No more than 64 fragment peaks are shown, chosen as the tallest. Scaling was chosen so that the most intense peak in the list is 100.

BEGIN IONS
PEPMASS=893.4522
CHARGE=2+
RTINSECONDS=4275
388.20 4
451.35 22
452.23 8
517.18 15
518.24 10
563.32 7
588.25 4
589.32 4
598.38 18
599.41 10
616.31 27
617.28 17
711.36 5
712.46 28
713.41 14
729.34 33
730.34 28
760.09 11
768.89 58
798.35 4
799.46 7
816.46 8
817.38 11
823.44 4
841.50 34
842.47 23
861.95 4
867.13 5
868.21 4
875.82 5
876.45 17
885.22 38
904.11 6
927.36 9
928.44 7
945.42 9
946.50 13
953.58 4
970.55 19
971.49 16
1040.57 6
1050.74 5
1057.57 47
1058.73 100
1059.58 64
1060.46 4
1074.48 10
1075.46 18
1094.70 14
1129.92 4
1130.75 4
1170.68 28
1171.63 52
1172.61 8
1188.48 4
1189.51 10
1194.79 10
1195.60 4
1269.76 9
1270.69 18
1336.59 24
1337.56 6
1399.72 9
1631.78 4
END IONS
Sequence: YSHEVLSEENFK(tmtpro)
Conf.: high
Modified residues: a TMTpro tag on K12 | Formula: C74[13C]7H121N17[15N]2O26 | Intensity explained: 44% | Backbone bonds with an ion: 10 of 11 | From protein: Zinc finger CCCH-type antiviral protein 1 (ZC3HAV1, Q7Z2W4) | Protein positions: 108-119 | Protein's organism: Homo sapiens | Measured neutral mass: 1784.890 Da
Marked peaks: 388.20 -> b3 | 451.35 -> y1 | 452.23 -> y1 isotope | 517.18 -> b4 | 588.25 -> a5 | 598.38 -> y2 | 616.31 -> b5 | 711.36 -> b6-H2O | 712.46 -> y3 | 713.41 -> y3 isotope | 729.34 -> b6 | 768.89 -> y10(2+) | 798.35 -> b7-H2O | 816.46 -> b7 | 823.44 -> y4-H2O | 841.50 -> y4 | 842.47 -> y4 isotope | 927.36 -> b8-H2O | 945.42 -> b8 | 953.58 -> y5-NH3 | 970.55 -> y5 | 1040.57 -> y6-NH3 | 1057.57 -> y6 | 1074.48 -> b9 | 1170.68 -> y7 | 1188.48 -> b10 | 1269.76 -> y8

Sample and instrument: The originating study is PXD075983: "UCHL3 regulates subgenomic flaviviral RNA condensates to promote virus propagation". The specimen is from Homo sapiens. Sample details: strain: HEK293; material: streptavidin pulldown of cell lysate; extract: biotinylated proteins (BASU proximity labelling, streptavidin enrichment); mixed conditions: ZIKV sfRNA-BoxB or control RNA motif, Zika virus or mock infection. Proteins were proteolysed with trypsin. Mass spectrometer Q Exactive HF, fragmentation CID. MS2 resolution: low (0.5 m/z tolerance).